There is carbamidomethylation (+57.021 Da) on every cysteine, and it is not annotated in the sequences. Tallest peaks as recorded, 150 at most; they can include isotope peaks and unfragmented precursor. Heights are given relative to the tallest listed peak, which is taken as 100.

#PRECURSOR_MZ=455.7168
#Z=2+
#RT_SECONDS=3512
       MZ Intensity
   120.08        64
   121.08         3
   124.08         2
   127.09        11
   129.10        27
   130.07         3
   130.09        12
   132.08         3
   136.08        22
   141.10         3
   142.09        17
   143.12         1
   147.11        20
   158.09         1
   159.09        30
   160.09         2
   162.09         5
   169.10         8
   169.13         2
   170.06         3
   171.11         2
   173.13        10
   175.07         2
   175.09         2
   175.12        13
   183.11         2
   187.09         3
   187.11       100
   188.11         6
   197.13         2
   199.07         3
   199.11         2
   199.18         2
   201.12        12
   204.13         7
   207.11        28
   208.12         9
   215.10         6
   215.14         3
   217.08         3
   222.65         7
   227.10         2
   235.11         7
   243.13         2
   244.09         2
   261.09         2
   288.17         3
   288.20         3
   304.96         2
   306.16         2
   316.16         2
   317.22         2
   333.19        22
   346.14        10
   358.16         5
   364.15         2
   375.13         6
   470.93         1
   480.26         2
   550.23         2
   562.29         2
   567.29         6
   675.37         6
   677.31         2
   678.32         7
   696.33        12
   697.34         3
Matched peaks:
y_1: 147.11
y_2: 333.19
y_3: 480.26
y_4: 567.29
y_5: 696.33
b_2: 215.10
y_1-18: 129.10
y_1-17: 130.09
y_2-17: 316.16
y_5-18: 678.32
a_2: 187.11
int(ES-18): 199.07
int(SF-28): 207.11
int(ES): 217.08
int(SF): 235.11
int(ESFW): 550.23
imm F: 120.08
imm W: 159.09
imm F 13C: 121.08
imm W 13C: 160.09
a_2 13C: 188.11
int(SF-28) 13C: 208.12
y_5 13C: 697.34
Putative peptide: DVESFWK (0.98)
Modified residues: none
Formula: C43H59N9O13
Calculated mass: 909.4232 Da
Explained intensity: 65%
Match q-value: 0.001

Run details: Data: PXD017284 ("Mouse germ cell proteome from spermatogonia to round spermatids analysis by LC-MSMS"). Source organism: Mus musculus. Conditions of this sample: material: male germ cells; fraction: fraction 1. Proteolytic enzyme: trypsin. The peptide ions were fragmented by HCD; the mass spectrometer was Q Exactive HF.